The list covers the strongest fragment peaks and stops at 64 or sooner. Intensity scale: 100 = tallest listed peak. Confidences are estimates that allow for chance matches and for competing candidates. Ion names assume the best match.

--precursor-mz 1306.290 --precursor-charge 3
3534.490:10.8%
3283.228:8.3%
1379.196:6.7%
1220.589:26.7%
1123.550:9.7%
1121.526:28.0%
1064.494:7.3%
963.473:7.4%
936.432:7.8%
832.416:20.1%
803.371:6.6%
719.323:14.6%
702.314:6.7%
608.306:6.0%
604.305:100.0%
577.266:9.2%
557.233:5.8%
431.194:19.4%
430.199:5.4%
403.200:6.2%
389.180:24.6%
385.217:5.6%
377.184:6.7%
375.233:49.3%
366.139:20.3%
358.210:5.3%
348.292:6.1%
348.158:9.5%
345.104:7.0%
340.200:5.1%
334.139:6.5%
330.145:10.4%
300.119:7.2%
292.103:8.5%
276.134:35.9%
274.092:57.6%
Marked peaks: 375.233 is y3 +LSR, 604.305 is y6 +GGD, 719.323 is y7 +D, 832.416 is y8 +L, 963.473 is y9 +M, 1064.494 is y10 +T, 1121.526 is y11 +G, 1220.589 is y12 +V, 1123.550 is y21++, 276.134 is b2 +FQ, 377.184 is b3 +T, 358.210 is y3-NH3, 702.314 is y7-NH3, 330.145 is PSY-H2O internal, 345.104 is DGGD internal, 348.158 is PSY internal, 389.180 is QPY internal, 403.200 is GTML internal
Ranking:
1) FQTPSYTQPYQGSSVTLSTEAFLYVGTMLDGGDLSR - highly likely
Mods: none
Elemental formula: C174H262N42O59S
Intensity explained: 65%
From protein: Uromodulin (UMOD, P07911)
Residues: 463-498
Organism: Homo sapiens
Stretches of unproven order: F1-Q2, P4-V15, T16-Y24, G31-D33, L34-R36

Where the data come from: organism=Homo sapiens. The sample: material: urinary exosomes. Precursor fragmentation: HCD.